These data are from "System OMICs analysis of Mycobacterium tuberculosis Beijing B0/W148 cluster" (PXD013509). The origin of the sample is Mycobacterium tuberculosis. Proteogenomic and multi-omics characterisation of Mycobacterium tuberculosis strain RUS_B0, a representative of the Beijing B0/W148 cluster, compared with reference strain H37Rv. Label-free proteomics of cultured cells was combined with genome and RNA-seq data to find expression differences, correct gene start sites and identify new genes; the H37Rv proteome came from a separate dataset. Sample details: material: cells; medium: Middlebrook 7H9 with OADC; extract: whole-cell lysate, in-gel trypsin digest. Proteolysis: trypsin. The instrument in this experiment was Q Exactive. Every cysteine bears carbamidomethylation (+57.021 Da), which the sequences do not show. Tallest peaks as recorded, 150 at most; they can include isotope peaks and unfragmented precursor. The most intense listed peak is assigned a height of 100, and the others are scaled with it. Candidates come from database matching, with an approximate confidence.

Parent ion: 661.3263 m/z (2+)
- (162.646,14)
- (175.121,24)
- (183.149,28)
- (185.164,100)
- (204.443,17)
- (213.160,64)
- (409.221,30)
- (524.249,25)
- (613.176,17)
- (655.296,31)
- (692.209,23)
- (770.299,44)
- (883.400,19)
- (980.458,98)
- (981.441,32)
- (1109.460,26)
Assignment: VIEPIDMDAYR
Confidence: 99%
Close rivals: none found
Mods: none | Precursor mass error: -0.3 ppm | Observed mass: 1320.638 Da
Annotated peaks:
175.121,y1
409.221,y3
524.249,y4
655.296,y5
883.400,y7
980.458,y8
213.160,b2
185.164,a2